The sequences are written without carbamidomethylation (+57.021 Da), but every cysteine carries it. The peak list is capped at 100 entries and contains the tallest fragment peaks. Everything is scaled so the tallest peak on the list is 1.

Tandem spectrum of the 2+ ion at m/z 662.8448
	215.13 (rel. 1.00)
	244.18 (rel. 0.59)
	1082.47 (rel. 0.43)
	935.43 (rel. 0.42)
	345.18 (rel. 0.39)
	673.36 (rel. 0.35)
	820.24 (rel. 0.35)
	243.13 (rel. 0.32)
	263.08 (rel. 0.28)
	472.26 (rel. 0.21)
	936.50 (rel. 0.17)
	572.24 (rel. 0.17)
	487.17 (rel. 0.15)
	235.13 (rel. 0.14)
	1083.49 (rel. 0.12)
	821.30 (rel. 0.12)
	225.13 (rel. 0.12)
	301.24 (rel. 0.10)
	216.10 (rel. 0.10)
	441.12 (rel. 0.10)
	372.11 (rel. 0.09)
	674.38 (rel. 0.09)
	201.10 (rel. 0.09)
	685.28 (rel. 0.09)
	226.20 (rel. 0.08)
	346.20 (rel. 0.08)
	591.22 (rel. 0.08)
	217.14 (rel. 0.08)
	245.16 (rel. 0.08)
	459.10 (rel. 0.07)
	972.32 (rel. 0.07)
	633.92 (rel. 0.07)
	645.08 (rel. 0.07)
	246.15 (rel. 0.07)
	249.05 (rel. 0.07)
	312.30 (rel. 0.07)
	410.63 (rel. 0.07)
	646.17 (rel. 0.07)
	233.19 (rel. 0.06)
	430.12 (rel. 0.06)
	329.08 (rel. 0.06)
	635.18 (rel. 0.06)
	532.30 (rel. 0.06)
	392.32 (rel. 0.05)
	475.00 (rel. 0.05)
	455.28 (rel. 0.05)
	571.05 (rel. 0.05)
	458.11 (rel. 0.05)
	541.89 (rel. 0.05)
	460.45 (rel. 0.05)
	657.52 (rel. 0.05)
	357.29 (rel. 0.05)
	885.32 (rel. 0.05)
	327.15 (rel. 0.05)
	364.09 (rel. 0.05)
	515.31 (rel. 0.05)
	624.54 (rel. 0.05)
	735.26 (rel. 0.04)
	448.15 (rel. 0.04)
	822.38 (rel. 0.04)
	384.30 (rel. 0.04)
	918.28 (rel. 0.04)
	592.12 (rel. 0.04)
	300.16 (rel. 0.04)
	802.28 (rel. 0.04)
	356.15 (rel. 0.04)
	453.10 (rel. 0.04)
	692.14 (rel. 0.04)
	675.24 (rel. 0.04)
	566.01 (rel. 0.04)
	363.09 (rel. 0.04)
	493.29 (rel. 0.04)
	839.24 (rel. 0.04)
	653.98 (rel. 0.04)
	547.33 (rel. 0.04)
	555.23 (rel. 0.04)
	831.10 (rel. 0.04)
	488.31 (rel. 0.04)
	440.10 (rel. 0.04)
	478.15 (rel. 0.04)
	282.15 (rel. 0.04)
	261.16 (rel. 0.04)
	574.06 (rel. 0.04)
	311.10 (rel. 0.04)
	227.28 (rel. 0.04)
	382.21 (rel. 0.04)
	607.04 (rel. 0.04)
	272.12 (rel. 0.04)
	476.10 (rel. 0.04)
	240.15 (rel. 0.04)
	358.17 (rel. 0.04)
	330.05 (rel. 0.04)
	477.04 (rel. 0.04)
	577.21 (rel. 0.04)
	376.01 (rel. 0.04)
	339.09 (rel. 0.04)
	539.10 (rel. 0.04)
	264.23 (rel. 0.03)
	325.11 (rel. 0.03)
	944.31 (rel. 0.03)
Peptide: ELFDFTNITPK [near certain]
Calculated mass: 1323.6711 Da
Mass error: +3.0 ppm
Bond coverage: 7 of 10
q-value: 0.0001
Protein: Putative major teichoic acid biosynthesis protein C (tagC, P27622)
Protein positions: 5-15
Order not shown by the fragments: E1-L2, N7-I8, P10-K11
Marked peaks:
y2: 244.18
y3: 345.18
y5: 572.24
y6: 673.36
y7: 820.24
y8: 935.43
y9: 1082.47
b2: 243.13
y3-H2O: 327.15
y5-NH3: 555.23
b2-H2O: 225.13
b3-H2O: 372.11
b4-H2O: 487.17
b6-H2O: 735.26
a2: 215.13
b4-H2O 13C: 488.31
y6 13C: 674.38
y7 13C: 821.30
y8 13C: 936.50
y9 13C: 1083.49

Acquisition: The sample was sourced from Bacillus subtilis subsp. subtilis NCIB 3610 = ATCC 6051 = DSM 10. Experimental condition: strain: NCIB 3610; material: pellicle biofilm cells; time: 28 h. Cleaved with trypsin. Ion dissociation was performed by HCD. Fragment m/z values are accurate only to about 0.5.